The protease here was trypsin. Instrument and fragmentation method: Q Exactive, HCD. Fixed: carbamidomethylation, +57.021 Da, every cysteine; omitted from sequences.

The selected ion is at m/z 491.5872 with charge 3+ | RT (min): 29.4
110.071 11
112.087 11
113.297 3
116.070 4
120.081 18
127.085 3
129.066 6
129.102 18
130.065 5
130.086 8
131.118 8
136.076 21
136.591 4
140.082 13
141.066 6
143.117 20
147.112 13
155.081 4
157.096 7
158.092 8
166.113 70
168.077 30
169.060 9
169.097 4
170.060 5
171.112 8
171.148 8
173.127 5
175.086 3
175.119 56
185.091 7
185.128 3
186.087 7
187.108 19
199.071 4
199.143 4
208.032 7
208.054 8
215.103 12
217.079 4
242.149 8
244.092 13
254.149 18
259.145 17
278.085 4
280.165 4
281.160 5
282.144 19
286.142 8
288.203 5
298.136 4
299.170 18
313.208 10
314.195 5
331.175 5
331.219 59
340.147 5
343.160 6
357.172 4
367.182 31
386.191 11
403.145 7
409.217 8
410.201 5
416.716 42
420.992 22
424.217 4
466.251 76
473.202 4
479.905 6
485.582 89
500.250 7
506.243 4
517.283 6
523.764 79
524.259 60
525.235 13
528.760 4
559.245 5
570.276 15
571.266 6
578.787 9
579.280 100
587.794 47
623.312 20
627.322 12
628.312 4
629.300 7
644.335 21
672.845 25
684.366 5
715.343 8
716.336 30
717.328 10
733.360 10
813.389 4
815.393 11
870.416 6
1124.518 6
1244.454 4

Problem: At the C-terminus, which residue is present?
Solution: Arginine, symbol R.

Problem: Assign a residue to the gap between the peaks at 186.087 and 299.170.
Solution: Gap of 113.083 observed, consistent with residue mass 113.084 for leucine or isoleucine (L/I).

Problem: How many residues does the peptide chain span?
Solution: 13 amino acid residues.

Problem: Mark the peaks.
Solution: {"175.119": "y1", "331.219": "y2", "166.113": "y2++", "517.283": "y4", "259.145": "y4++", "733.360": "y6", "367.182": "y6++", "416.716": "y7++", "466.251": "y8++", "523.764": "y9++", "587.794": "y10++", "644.335": "y11++", "672.845": "y12++", "186.087": "b2", "299.170": "b3", "313.208": "y2-H2O", "314.195": "y2-NH3", "628.312": "y5-H2O", "629.300": "y5-NH3", "715.343": "y6-H2O", "716.336": "y6-NH3", "815.393": "y7-NH3", "578.787": "y10-H2O++", "579.280": "y10-NH3++", "168.077": "b2-H2O", "169.060": "b2-NH3", "281.160": "b3-H2O", "282.144": "b3-NH3", "409.217": "b4-H2O", "410.201": "b4-NH3", "623.312": "b6-H2O", "1124.518": "b11-H2O", "158.092": "a2", "485.582": "prec-H2O+++", "143.117": "int. GL-CO", "169.097": "int. VS-H2O", "171.112": "int. GL", "171.148": "int. VV-CO", "187.108": "int. VS", "199.071": "int. SE-H2O", "199.143": "int. VV", "215.103": "int. DV", "217.079": "int. SE", "242.149": "int. LQ", "244.092": "int. QD", "343.160": "int. QDV", "403.145": "int. SEAD", "112.087": "imm R-NH3"}

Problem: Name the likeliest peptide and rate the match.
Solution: QGLQDVVSEADRR (confidence 0.99)